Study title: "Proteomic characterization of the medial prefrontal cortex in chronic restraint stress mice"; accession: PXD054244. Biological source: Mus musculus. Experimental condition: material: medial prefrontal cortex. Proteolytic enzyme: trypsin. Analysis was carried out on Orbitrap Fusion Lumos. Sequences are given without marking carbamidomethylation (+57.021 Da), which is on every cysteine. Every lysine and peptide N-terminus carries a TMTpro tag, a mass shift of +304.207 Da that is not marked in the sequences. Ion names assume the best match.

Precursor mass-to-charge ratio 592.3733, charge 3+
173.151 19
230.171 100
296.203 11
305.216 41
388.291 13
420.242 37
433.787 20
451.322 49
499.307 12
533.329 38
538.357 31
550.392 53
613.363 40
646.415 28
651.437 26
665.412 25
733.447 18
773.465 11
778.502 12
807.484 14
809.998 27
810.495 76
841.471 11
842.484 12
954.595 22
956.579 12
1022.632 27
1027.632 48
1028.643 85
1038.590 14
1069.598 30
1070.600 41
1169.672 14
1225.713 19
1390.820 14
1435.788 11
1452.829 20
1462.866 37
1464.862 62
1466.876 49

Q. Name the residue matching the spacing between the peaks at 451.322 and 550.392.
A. The match is valine (V): gap 99.070, residue mass 99.068.

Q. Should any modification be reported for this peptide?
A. No.

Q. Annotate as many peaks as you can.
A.
tag ion 305.22
b2++ 433.79
y1+ 451.32
b3++ 499.31
y2+ 550.39
b5++ 613.36
y4+ 778.50
y6+ 1038.59
b5+ 1225.71

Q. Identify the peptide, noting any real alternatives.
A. KEMLDVK, firm

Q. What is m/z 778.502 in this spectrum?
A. The signal at m/z 778.502 is annotated y4+: the last 4 residues (LDVK), charge 1+.

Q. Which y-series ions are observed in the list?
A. y1, y2, y4 and y6.

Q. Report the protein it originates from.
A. Flotillin-2 (Flot2, Q60634), residues 199 to 205.

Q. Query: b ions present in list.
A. b2, b3 and b5.